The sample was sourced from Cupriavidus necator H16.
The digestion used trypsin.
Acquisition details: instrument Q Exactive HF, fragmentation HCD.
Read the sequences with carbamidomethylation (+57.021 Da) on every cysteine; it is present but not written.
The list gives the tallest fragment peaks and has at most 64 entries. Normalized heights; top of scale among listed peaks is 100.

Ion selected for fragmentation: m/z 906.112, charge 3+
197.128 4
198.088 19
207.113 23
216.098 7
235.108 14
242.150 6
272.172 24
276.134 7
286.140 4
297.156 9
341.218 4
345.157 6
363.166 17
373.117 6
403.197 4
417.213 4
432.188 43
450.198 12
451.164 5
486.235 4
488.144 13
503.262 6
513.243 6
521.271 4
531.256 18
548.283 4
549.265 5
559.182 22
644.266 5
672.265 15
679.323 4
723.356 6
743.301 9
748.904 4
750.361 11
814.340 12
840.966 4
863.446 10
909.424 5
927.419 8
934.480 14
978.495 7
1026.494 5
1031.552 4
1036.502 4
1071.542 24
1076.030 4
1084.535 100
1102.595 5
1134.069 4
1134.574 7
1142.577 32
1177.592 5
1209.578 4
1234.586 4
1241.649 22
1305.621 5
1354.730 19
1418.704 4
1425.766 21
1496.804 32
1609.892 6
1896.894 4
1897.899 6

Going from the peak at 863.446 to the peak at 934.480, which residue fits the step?
Spacing 71.034 -> alanine (A), residue mass 71.037.

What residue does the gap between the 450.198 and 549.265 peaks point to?
The two peaks differ by 99.067; this matches valine (V), residue mass 99.068.

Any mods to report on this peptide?
No reportable modification.

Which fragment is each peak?
y2 +PR = 272.172 | y4 +FE = 548.283 | y5 +M = 679.323 | y6 +A = 750.361 | y7 +I = 863.446 | y8 +A = 934.480 | y9 +H = 1071.542 | y10 +A = 1142.577 | y11 +V = 1241.649 | y12 +L = 1354.730 | y13 +A = 1425.766 | y14 +A = 1496.804 | y14++ = 748.904 | y15 +I = 1609.892 | y16++ +A = 840.966 | y18++ +CD = 978.495 | y20++ +PD = 1084.535 | y21++ +V = 1134.069 | y22++ +S = 1177.592 | b2 +SF = 235.108 | b3 +Q = 363.166 | b4 +S = 450.198 | b5 +V = 549.265 | b3-H2O = 345.157 | b4-H2O = 432.188 | b5-H2O = 531.256 | b21-H2O++ = 1076.030 | a2 = 207.113 | a5 = 521.271 | int(VP) = 197.128 | int(QS-H2O) = 198.088 | int(QS) = 216.098 | int(FQ) = 276.134 | int(PDC) = 373.117 | int(PDCD) = 488.144 | int(PDCDA) = 559.182 | int(PDCDAI) = 672.265 | y21++ isotope = 1134.574

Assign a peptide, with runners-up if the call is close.
SFQSVPDCDAIAALVAHAIAMFEPR 0.99

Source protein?
Type VI secretion system baseplate subunit TssE (tssE, Q0JYG1), residues 75 to 99.

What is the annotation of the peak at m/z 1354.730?
The annotation at m/z 1354.730 is y12, which stands for the last 12 residues (LVAHAIAMFEPR), charge 1+.

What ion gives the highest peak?
The peak at m/z 1084.535 comes from y20++, that is, the last 20 residues (PDCDAIAALVAHAIAMFEPR), charge 2+.

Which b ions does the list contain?
b2, b3, b4 and b5.